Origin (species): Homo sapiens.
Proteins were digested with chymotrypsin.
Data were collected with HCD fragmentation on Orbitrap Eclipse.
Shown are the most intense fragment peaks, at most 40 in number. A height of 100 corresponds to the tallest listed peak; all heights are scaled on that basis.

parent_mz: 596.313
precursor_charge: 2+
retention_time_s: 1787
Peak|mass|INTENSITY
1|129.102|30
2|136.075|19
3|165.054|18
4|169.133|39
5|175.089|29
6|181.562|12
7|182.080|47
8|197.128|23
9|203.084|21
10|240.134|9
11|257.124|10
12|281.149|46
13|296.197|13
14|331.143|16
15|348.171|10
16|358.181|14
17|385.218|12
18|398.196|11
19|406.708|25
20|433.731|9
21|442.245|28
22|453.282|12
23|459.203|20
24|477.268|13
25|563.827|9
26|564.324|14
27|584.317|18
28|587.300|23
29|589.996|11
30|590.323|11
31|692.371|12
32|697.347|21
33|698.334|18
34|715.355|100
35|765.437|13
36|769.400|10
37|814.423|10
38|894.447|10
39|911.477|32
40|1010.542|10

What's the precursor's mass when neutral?
The neutral mass is 1190.611 Da, from (m/z − 1.00728) × 2.

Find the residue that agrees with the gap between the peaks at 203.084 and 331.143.
With a residue mass of 128.059, glutamine (Q) matches the gap of 128.059.

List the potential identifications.
MAQQKQPVVY
P(correct): 99%

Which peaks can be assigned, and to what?
immonium Y (136.08); int. PV-CO (169.13); a2 (175.09); y1 (182.08); int. PV (197.13); b2 (203.08); int. QQ (257.12); y2 (281.15); int. PVV (296.20); b3 (331.14); b6²⁺ (358.18); int. QQK (385.22); b7-NH3²⁺ (398.20); b7²⁺ (406.71); int. KQPV (453.28); b4 (459.20); y4 (477.27); b5 (587.30); b6-H2O (697.35); b6-NH3 (698.33); b6 (715.36); b8-NH3 (894.45); b8 (911.48); b9 (1010.54)

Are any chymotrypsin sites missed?
No, none.

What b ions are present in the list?
b2, b3, b4, b5, b6, b7, b8 and b9.